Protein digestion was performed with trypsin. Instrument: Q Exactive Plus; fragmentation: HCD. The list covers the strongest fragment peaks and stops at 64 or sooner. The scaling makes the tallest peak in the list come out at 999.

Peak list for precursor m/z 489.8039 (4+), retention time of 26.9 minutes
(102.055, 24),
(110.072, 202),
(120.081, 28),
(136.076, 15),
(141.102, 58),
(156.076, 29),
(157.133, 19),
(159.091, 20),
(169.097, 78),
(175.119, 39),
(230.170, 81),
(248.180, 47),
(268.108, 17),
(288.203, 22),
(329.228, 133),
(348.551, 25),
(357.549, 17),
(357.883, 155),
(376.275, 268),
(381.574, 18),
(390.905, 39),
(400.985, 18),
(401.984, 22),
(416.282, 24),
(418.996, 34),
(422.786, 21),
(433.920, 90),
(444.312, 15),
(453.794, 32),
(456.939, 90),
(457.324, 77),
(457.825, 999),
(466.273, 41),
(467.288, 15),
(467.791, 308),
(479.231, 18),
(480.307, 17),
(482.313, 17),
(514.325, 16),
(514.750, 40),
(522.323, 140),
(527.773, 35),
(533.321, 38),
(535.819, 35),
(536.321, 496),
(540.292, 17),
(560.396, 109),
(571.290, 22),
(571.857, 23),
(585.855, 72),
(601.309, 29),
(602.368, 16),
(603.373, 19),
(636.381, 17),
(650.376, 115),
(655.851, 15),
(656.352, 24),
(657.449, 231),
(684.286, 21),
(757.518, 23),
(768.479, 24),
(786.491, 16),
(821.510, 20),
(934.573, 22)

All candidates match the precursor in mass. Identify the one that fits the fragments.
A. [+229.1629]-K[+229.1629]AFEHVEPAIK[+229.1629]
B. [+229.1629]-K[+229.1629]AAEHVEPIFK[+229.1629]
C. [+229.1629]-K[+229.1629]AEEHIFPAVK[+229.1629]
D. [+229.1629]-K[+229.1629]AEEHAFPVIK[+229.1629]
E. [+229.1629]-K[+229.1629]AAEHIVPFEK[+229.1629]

A fits best.

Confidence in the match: 0.99
Fragment ions:
376.28: y1+
560.40: y3+
657.45: y4+
329.23: y4++
786.49: y5+
934.57: b4+
467.79: b4++
536.32: b5++
357.88: b5+++
585.86: b6++
390.91: b6+++
650.38: b7++
433.92: b7+++
466.27: b8+++
768.48: y5-H2O+
141.10: internal PA-CO
169.10: internal PA
102.06: immonium E
110.07: immonium H
120.08: immonium F
230.17: tag ion